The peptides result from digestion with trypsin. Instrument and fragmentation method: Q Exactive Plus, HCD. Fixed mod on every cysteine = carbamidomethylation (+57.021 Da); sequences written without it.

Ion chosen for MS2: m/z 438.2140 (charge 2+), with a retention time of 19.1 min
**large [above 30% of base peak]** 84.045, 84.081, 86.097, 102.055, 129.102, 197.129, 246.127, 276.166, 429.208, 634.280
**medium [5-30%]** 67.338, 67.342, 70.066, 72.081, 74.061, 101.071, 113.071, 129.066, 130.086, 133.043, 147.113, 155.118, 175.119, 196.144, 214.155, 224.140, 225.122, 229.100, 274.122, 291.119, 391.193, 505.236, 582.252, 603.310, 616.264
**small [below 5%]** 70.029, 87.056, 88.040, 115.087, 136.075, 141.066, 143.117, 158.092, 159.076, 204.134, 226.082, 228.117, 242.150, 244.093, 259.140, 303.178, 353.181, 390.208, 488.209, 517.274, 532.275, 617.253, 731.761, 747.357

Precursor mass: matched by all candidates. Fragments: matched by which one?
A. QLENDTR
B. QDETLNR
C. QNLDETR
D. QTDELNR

Candidate A: QLENDTR. Series b and y, matched ions: 7 for A, 3 for B, 3 for C and 2 for D.

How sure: 99%
Peak labels: 175.12: y1, 276.17: y2, 391.19: y3, 505.24: y4, 634.28: y5, 747.36: y6, 242.15: b2, 158.09: y1-NH3, 259.14: y2-NH3, 488.21: y4-NH3, 616.26: y5-H2O, 617.25: y5-NH3, 224.14: b2-H2O, 225.12: b2-NH3, 353.18: b3-H2O, 582.25: b5-H2O, 101.07: a1, 214.16: a2, 429.21: precursor-H2O 2+, 226.08: EN-H2O internal, 244.09: EN internal, 74.06: T immonium, 84.05: E-H2O immonium, 86.10: L/I immonium, 87.06: N immonium, 88.04: D immonium, 102.06: E immonium